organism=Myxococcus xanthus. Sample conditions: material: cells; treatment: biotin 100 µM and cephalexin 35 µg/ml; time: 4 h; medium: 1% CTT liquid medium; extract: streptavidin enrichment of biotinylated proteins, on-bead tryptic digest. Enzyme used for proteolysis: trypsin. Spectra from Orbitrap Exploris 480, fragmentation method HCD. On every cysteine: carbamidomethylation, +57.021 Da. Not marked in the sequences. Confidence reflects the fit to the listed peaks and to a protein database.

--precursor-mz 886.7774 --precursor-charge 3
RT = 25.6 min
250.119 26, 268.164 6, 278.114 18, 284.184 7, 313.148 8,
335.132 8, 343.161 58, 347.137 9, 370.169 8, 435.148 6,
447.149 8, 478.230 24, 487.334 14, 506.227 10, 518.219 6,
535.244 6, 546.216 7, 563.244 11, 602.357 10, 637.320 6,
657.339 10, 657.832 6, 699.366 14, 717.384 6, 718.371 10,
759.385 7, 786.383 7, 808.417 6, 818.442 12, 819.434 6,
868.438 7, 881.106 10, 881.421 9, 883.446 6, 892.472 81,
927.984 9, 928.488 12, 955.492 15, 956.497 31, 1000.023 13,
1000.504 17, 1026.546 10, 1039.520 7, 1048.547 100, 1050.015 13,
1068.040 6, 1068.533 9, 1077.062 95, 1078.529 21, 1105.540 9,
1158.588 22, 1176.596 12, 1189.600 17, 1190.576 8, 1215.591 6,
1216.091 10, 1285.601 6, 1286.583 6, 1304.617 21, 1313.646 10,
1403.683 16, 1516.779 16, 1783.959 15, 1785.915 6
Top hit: VENYGPSGAPAVLVDYAHTDDALKR - high
Modified residues: none
Calculated monoisotopic mass: 2657.3085 Da
Mass error: +0.7 ppm
Neutral mass: 2657.310 Da
Matched peaks:
1048.547,y(20)²⁺
1077.062,y(21)²⁺
892.472,y(16)²⁺
343.161,b(3)
956.497,y(18)²⁺
250.119,int. NY-CO
478.230,a(4)
1158.588,y(22)²⁺
1304.617,y(11)
278.114,int. NY
1189.600,y(10)
1516.779,y(13)
1403.683,y(12)
1783.959,y(16)
955.492,y(8)
487.334,y(4)
699.366,y(6)-H2O
1000.023,y(19)²⁺
928.488,y(17)²⁺ 13C
818.442,y(7)
563.244,b(5)
881.106,parent-NH3³⁺
506.227,b(4)
1216.091,y(23)²⁺ 13C
1026.546,y(9)
602.357,y(5)
927.984,y(17)²⁺
1068.533,y(21)-NH3²⁺
313.148,int. PSGA
335.132,int. NYG
546.216,b(5)-NH3
1039.520,y(20)-H2O²⁺
808.417,y(14)²⁺
717.384,y(6)
1068.040,y(21)-H2O²⁺
268.164,int. PAV
1215.591,y(23)²⁺